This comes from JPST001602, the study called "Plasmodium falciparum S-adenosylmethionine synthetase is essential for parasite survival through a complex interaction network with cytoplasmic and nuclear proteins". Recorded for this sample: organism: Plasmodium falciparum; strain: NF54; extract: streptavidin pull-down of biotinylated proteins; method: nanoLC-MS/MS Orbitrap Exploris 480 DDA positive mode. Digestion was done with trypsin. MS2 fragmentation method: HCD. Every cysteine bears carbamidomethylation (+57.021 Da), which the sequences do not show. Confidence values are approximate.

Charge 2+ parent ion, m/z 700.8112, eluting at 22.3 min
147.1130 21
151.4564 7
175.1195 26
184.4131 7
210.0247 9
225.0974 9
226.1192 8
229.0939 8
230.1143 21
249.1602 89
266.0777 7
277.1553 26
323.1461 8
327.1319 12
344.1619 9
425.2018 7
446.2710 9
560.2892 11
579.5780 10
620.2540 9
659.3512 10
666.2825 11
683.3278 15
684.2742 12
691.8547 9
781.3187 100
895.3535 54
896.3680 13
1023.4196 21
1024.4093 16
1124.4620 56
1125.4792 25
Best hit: YITQNPSMCMR, very strong, 99%
Chemical formula: C57H93N17O18S3
Theoretical neutral mass: 1399.6047 Da
Bonds covered: 5 of 10
Precursor neutral mass: 1399.608 Da
Order not shown by the fragments: Y1-I2, P6-M10
Assignments:
781.3187 → y6
249.1602 → a2
1124.4620 → y9
895.3535 → y7
277.1553 → b2
175.1195 → y1
230.1143 → int TQ
1023.4196 → y8